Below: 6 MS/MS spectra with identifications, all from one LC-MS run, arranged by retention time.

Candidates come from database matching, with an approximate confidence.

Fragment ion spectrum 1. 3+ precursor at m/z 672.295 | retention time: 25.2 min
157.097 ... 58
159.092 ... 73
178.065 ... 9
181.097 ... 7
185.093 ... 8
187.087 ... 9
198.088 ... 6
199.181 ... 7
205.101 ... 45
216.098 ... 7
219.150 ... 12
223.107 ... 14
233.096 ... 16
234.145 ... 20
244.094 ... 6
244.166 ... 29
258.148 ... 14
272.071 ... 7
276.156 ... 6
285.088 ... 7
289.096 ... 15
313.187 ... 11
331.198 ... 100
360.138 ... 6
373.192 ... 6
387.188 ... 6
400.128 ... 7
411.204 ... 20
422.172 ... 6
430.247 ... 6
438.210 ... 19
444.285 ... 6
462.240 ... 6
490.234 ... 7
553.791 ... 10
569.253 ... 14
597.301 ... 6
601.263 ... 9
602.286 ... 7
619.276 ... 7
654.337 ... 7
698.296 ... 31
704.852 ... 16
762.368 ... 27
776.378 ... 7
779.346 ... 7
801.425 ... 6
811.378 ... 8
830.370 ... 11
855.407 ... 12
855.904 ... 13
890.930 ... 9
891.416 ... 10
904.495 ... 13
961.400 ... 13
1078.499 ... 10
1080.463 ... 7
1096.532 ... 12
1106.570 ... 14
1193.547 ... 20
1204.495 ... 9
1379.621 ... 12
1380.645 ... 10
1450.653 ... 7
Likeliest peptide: HSNVMEINEMNNYYEK
Estimated confidence: good
Runners-up: none
Formula: C85H127N23O30S2 | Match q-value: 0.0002
Ions assigned:
157.097 ... 58 = ?
159.092 ... 73 = ?
178.065 ... 9 = ?
181.097 ... 7 = ?
185.093 ... 8 = ?
187.087 ... 9 = ?
198.088 ... 6 = ?
199.181 ... 7 = ?
205.101 ... 45 = ?
216.098 ... 7 = ?
219.150 ... 12 = ?
223.107 ... 14 = ?
233.096 ... 16 = ?
234.145 ... 20 = ?
244.094 ... 6 = ?
244.166 ... 29 = ?
258.148 ... 14 = y(2)-H2O
272.071 ... 7 = ?
276.156 ... 6 = y(2)
285.088 ... 7 = ?
289.096 ... 15 = ?
313.187 ... 11 = ?
331.198 ... 100 = ?
360.138 ... 6 = ?
373.192 ... 6 = ?
387.188 ... 6 = ?
400.128 ... 7 = ?
411.204 ... 20 = ?
422.172 ... 6 = ?
430.247 ... 6 = ?
438.210 ... 19 = b(4)
444.285 ... 6 = ?
462.240 ... 6 = ?
490.234 ... 7 = ?
553.791 ... 10 = ?
569.253 ... 14 = b(5)
597.301 ... 6 = ?
601.263 ... 9 = ?
602.286 ... 7 = y(4)
619.276 ... 7 = ?
654.337 ... 7 = ?
698.296 ... 31 = b(6)
704.852 ... 16 = ?
762.368 ... 27 = ?
776.378 ... 7 = ?
779.346 ... 7 = ?
801.425 ... 6 = ?
811.378 ... 8 = b(7)
830.370 ... 11 = y(6)
855.407 ... 12 = ?
855.904 ... 13 = ?
890.930 ... 9 = ?
891.416 ... 10 = ?
904.495 ... 13 = ?
961.400 ... 13 = ?
1078.499 ... 10 = ?
1080.463 ... 7 = ?
1096.532 ... 12 = ?
1106.570 ... 14 = ?
1193.547 ... 20 = ?
1204.495 ... 9 = y(9)
1379.621 ... 12 = ?
1380.645 ... 10 = ?
1450.653 ... 7 = ?

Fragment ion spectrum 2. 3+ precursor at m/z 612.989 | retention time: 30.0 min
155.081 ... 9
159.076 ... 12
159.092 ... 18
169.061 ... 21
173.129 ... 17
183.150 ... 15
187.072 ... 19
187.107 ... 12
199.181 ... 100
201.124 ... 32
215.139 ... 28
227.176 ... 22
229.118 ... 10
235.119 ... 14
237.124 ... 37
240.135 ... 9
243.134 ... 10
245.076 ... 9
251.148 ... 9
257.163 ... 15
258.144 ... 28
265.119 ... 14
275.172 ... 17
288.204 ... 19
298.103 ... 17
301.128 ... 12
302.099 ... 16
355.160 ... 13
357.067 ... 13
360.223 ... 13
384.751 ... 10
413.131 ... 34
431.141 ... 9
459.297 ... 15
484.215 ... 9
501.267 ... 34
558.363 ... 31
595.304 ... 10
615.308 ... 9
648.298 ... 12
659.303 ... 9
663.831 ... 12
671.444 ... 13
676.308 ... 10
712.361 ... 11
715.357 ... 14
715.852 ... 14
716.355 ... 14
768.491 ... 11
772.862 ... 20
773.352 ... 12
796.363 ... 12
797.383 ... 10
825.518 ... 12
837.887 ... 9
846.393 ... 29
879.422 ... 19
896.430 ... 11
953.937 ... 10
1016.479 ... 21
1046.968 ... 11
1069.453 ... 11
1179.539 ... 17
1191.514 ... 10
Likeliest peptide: WGIHGNMSEGPIVVAAAK
Estimated confidence: good
Runners-up: none
Formula: C82H129N23O23S | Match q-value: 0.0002
Ions assigned:
155.081 ... 9 = ?
159.076 ... 12 = ?
159.092 ... 18 = immonium W
169.061 ... 21 = ?
173.129 ... 17 = ?
183.150 ... 15 = ?
187.072 ... 19 = ?
187.107 ... 12 = ?
199.181 ... 100 = ?
201.124 ... 32 = y(2)-NH3
215.139 ... 28 = ?
227.176 ... 22 = ?
229.118 ... 10 = ?
235.119 ... 14 = ?
237.124 ... 37 = ?
240.135 ... 9 = ?
243.134 ... 10 = ?
245.076 ... 9 = ?
251.148 ... 9 = ?
257.163 ... 15 = ?
258.144 ... 28 = ?
265.119 ... 14 = ?
275.172 ... 17 = ?
288.204 ... 19 = ?
298.103 ... 17 = ?
301.128 ... 12 = ?
302.099 ... 16 = ?
355.160 ... 13 = ?
357.067 ... 13 = ?
360.223 ... 13 = y(4)
384.751 ... 10 = y(8)^2
413.131 ... 34 = ?
431.141 ... 9 = ?
459.297 ... 15 = y(5)
484.215 ... 9 = ?
501.267 ... 34 = ?
558.363 ... 31 = y(6)
595.304 ... 10 = ?
615.308 ... 9 = ?
648.298 ... 12 = ?
659.303 ... 9 = ?
663.831 ... 12 = y(14)-NH3^2
671.444 ... 13 = y(7)
676.308 ... 10 = ?
712.361 ... 11 = ?
715.357 ... 14 = ?
715.852 ... 14 = ?
716.355 ... 14 = ?
768.491 ... 11 = y(8)
772.862 ... 20 = ?
773.352 ... 12 = ?
796.363 ... 12 = b(7)
797.383 ... 10 = ?
825.518 ... 12 = y(9)
837.887 ... 9 = ?
846.393 ... 29 = ?
879.422 ... 19 = ?
896.430 ... 11 = ?
953.937 ... 10 = ?
1016.479 ... 21 = ?
1046.968 ... 11 = ?
1069.453 ... 11 = b(10)
1179.539 ... 17 = ?
1191.514 ... 10 = ?
Another precursor seems to contribute: IIEGEDVFDLHYHYTNPEQK, charge 4, m/z 612.55; its peaks: b(2) 227.18, y(2) 275.17, y(4) 501.27, y(5) 615.31, y(6) 716.36, y(7) 879.42, y(8) 1016.48, y(9) 1179.54

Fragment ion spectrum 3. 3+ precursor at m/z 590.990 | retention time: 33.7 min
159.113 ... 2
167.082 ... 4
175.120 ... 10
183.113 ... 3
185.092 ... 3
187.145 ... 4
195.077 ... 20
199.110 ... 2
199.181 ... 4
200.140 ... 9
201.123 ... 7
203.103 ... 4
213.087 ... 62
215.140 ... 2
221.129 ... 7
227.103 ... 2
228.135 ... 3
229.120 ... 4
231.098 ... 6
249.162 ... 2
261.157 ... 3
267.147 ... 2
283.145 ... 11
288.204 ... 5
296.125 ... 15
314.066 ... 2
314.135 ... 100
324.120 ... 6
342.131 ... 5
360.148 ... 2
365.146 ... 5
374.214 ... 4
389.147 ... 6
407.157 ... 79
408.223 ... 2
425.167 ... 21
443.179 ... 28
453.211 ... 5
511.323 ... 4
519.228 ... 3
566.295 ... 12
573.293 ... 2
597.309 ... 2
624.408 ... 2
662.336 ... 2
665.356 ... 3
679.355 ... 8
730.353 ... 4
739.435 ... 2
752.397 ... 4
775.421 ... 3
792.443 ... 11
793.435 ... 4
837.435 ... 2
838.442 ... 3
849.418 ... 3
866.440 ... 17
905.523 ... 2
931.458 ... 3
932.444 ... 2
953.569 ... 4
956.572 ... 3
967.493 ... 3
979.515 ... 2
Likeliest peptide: LNHSLNLINSVIYDR
Estimated confidence: firm
Runners-up: none
Formula: C78H127N23O24 | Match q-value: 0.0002
Ions assigned:
159.113 ... 2 = ?
167.082 ... 4 = ?
175.120 ... 10 = y(1)
183.113 ... 3 = ?
185.092 ... 3 = ?
187.145 ... 4 = ?
195.077 ... 20 = ?
199.110 ... 2 = ?
199.181 ... 4 = ?
200.140 ... 9 = a(2)
201.123 ... 7 = ?
203.103 ... 4 = ?
213.087 ... 62 = ?
215.140 ... 2 = ?
221.129 ... 7 = ?
227.103 ... 2 = ?
228.135 ... 3 = b(2)
229.120 ... 4 = ?
231.098 ... 6 = ?
249.162 ... 2 = ?
261.157 ... 3 = ?
267.147 ... 2 = ?
283.145 ... 11 = ?
288.204 ... 5 = ?
296.125 ... 15 = ?
314.066 ... 2 = ?
314.135 ... 100 = ?
324.120 ... 6 = ?
342.131 ... 5 = ?
360.148 ... 2 = ?
365.146 ... 5 = ?
374.214 ... 4 = ?
389.147 ... 6 = ?
407.157 ... 79 = ?
408.223 ... 2 = ?
425.167 ... 21 = ?
443.179 ... 28 = ?
453.211 ... 5 = y(3)
511.323 ... 4 = ?
519.228 ... 3 = ?
566.295 ... 12 = y(4)
573.293 ... 2 = ?
597.309 ... 2 = ?
624.408 ... 2 = ?
662.336 ... 2 = ?
665.356 ... 3 = ?
679.355 ... 8 = b(6)
730.353 ... 4 = ?
739.435 ... 2 = ?
752.397 ... 4 = y(6)
775.421 ... 3 = ?
792.443 ... 11 = b(7)
793.435 ... 4 = ?
837.435 ... 2 = ?
838.442 ... 3 = ?
849.418 ... 3 = y(7)-NH3
866.440 ... 17 = y(7)
905.523 ... 2 = b(8)
931.458 ... 3 = ?
932.444 ... 2 = ?
953.569 ... 4 = ?
956.572 ... 3 = ?
967.493 ... 3 = ?
979.515 ... 2 = y(8)

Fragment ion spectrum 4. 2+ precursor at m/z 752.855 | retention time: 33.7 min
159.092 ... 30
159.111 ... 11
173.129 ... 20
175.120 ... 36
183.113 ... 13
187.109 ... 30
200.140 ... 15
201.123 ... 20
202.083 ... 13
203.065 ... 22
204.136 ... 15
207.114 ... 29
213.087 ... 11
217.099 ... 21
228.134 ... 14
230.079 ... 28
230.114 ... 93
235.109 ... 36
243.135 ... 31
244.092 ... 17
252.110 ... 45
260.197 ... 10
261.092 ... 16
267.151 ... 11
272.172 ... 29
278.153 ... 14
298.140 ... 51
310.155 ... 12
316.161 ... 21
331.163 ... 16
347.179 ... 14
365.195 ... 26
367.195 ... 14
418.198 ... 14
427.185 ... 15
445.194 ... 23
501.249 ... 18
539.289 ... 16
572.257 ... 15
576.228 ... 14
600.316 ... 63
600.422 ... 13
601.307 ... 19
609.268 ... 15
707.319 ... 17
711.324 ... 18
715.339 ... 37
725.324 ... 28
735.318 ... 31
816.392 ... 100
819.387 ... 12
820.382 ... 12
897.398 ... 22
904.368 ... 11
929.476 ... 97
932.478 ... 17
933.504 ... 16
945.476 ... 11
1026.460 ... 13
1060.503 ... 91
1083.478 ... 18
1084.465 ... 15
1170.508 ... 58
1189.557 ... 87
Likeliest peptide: DSIEMITDVYYR
Estimated confidence: firm
Runners-up: none
Formula: C66H101N15O23S | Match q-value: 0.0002
Ions assigned:
159.092 ... 30 = ?
159.111 ... 11 = ?
173.129 ... 20 = ?
175.120 ... 36 = y(1)
183.113 ... 13 = ?
187.109 ... 30 = ?
200.140 ... 15 = ?
201.123 ... 20 = ?
202.083 ... 13 = ?
203.065 ... 22 = b(2)
204.136 ... 15 = ?
207.114 ... 29 = ?
213.087 ... 11 = ?
217.099 ... 21 = ?
228.134 ... 14 = ?
230.079 ... 28 = ?
230.114 ... 93 = ?
235.109 ... 36 = ?
243.135 ... 31 = ?
244.092 ... 17 = ?
252.110 ... 45 = ?
260.197 ... 10 = ?
261.092 ... 16 = ?
267.151 ... 11 = ?
272.172 ... 29 = ?
278.153 ... 14 = ?
298.140 ... 51 = b(3)-H2O
310.155 ... 12 = ?
316.161 ... 21 = ?
331.163 ... 16 = ?
347.179 ... 14 = ?
365.195 ... 26 = ?
367.195 ... 14 = ?
418.198 ... 14 = ?
427.185 ... 15 = b(4)-H2O
445.194 ... 23 = b(4)
501.249 ... 18 = y(3)
539.289 ... 16 = ?
572.257 ... 15 = ?
576.228 ... 14 = b(5)
600.316 ... 63 = y(4)
600.422 ... 13 = ?
601.307 ... 19 = ?
609.268 ... 15 = ?
707.319 ... 17 = ?
711.324 ... 18 = ?
715.339 ... 37 = y(5)
725.324 ... 28 = ?
735.318 ... 31 = ?
816.392 ... 100 = y(6)
819.387 ... 12 = ?
820.382 ... 12 = ?
897.398 ... 22 = ?
904.368 ... 11 = ?
929.476 ... 97 = y(7)
932.478 ... 17 = ?
933.504 ... 16 = ?
945.476 ... 11 = ?
1026.460 ... 13 = ?
1060.503 ... 91 = y(8)
1083.478 ... 18 = ?
1084.465 ... 15 = ?
1170.508 ... 58 = ?
1189.557 ... 87 = y(9)

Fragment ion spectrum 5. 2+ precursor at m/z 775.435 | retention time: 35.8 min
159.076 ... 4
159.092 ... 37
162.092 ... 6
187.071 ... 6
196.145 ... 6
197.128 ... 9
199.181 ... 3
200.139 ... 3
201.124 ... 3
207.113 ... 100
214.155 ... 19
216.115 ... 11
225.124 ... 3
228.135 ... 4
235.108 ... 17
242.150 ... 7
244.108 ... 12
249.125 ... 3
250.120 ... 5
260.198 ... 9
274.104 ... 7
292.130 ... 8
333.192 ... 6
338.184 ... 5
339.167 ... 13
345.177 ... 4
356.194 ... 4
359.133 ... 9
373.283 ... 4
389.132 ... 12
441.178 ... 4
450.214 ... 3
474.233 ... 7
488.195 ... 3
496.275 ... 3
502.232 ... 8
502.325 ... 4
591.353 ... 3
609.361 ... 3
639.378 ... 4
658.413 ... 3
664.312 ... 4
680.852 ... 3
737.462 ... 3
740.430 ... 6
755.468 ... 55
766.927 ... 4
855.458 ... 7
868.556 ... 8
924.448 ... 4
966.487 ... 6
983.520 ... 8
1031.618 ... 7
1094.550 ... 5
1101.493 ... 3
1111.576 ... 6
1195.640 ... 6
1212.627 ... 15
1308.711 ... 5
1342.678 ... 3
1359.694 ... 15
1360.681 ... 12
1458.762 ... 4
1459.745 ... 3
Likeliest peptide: QINYYLPPTLSIK
Estimated confidence: firm
Runners-up: none
Formula: C74H116N16O20 | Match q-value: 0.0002
Ions assigned:
159.076 ... 4 = ?
159.092 ... 37 = ?
162.092 ... 6 = ?
187.071 ... 6 = ?
196.145 ... 6 = ?
197.128 ... 9 = ?
199.181 ... 3 = ?
200.139 ... 3 = ?
201.124 ... 3 = ?
207.113 ... 100 = ?
214.155 ... 19 = a(2)
216.115 ... 11 = ?
225.124 ... 3 = b(2)-NH3
228.135 ... 4 = ?
235.108 ... 17 = ?
242.150 ... 7 = b(2)
244.108 ... 12 = ?
249.125 ... 3 = ?
250.120 ... 5 = ?
260.198 ... 9 = y(2)
274.104 ... 7 = ?
292.130 ... 8 = ?
333.192 ... 6 = ?
338.184 ... 5 = b(3)-H2O
339.167 ... 13 = b(3)-NH3
345.177 ... 4 = ?
356.194 ... 4 = b(3)
359.133 ... 9 = ?
373.283 ... 4 = ?
389.132 ... 12 = ?
441.178 ... 4 = internal NYY
450.214 ... 3 = ?
474.233 ... 7 = ?
488.195 ... 3 = ?
496.275 ... 3 = internal PPTLS
502.232 ... 8 = b(4)-NH3
502.325 ... 4 = ?
591.353 ... 3 = ?
609.361 ... 3 = internal PPTLSI
639.378 ... 4 = ?
658.413 ... 3 = y(6)
664.312 ... 4 = b(5)-H2O
680.852 ... 3 = ?
737.462 ... 3 = y(7)-H2O
740.430 ... 6 = ?
755.468 ... 55 = y(7)
766.927 ... 4 = precursor-NH3^2
855.458 ... 7 = ?
868.556 ... 8 = y(8)
924.448 ... 4 = ?
966.487 ... 6 = ?
983.520 ... 8 = ?
1031.618 ... 7 = y(9)
1094.550 ... 5 = ?
1101.493 ... 3 = ?
1111.576 ... 6 = ?
1195.640 ... 6 = ?
1212.627 ... 15 = ?
1308.711 ... 5 = y(11)
1342.678 ... 3 = ?
1359.694 ... 15 = ?
1360.681 ... 12 = ?
1458.762 ... 4 = ?
1459.745 ... 3 = ?
Another precursor seems to contribute: SFGWDASDVFTQQDTHELLK, charge 3, m/z 775.37; its peaks: b(2) 235.11, b(3) 292.13, y(3) 373.28, y(4) 502.33, y(6) 740.43, y(7) 855.46, y(8) 983.52, y(9) 1111.58, y(10) 1212.63, y(11) 1359.69, y(12) 1458.76

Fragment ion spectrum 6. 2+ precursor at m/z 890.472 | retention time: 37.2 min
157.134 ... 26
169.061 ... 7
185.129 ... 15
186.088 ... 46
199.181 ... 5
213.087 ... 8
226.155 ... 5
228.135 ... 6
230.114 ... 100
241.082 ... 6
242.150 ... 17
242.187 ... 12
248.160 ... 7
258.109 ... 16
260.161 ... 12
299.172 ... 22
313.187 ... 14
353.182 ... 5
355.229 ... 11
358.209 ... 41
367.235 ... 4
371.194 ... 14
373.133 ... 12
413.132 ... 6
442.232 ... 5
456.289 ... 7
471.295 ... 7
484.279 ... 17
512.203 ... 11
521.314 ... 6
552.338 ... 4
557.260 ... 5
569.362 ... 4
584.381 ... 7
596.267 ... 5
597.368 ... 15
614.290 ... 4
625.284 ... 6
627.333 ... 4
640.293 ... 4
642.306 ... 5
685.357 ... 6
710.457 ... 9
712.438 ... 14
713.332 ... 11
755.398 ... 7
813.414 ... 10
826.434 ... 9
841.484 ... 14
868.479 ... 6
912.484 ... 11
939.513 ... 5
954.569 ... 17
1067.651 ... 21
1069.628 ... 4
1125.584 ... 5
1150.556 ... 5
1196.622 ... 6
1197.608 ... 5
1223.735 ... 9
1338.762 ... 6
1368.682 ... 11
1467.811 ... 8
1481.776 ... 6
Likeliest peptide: ANIINDNIVYENFIK
Estimated confidence: good
Runners-up: none
Formula: C81H126N20O25 | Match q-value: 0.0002
Ions assigned:
157.134 ... 26 = ?
169.061 ... 7 = b(2)-NH3
185.129 ... 15 = ?
186.088 ... 46 = b(2)
199.181 ... 5 = ?
213.087 ... 8 = ?
226.155 ... 5 = ?
228.135 ... 6 = ?
230.114 ... 100 = ?
241.082 ... 6 = ?
242.150 ... 17 = ?
242.187 ... 12 = y(2)-H2O
248.160 ... 7 = ?
258.109 ... 16 = ?
260.161 ... 12 = ?
299.172 ... 22 = b(3)
313.187 ... 14 = ?
353.182 ... 5 = ?
355.229 ... 11 = ?
358.209 ... 41 = ?
367.235 ... 4 = ?
371.194 ... 14 = ?
373.133 ... 12 = ?
413.132 ... 6 = ?
442.232 ... 5 = ?
456.289 ... 7 = ?
471.295 ... 7 = ?
484.279 ... 17 = ?
512.203 ... 11 = ?
521.314 ... 6 = y(4)
552.338 ... 4 = ?
557.260 ... 5 = ?
569.362 ... 4 = ?
584.381 ... 7 = ?
596.267 ... 5 = ?
597.368 ... 15 = ?
614.290 ... 4 = ?
625.284 ... 6 = ?
627.333 ... 4 = ?
640.293 ... 4 = ?
642.306 ... 5 = ?
685.357 ... 6 = ?
710.457 ... 9 = ?
712.438 ... 14 = ?
713.332 ... 11 = ?
755.398 ... 7 = ?
813.414 ... 10 = y(6)
826.434 ... 9 = ?
841.484 ... 14 = ?
868.479 ... 6 = ?
912.484 ... 11 = y(7)
939.513 ... 5 = ?
954.569 ... 17 = ?
1067.651 ... 21 = ?
1069.628 ... 4 = ?
1125.584 ... 5 = ?
1150.556 ... 5 = ?
1196.622 ... 6 = ?
1197.608 ... 5 = ?
1223.735 ... 9 = ?
1338.762 ... 6 = ?
1368.682 ... 11 = y(11)
1467.811 ... 8 = ?
1481.776 ... 6 = y(12)

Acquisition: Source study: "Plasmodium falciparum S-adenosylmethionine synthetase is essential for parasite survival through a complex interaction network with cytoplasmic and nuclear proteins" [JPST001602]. Recorded for this sample: organism: Plasmodium falciparum; strain: NF54; extract: streptavidin pull-down of biotinylated proteins; method: nanoLC-MS/MS Orbitrap Exploris 480 DDA positive mode. Digestion protease: trypsin. Note that fragmentation was by HCD.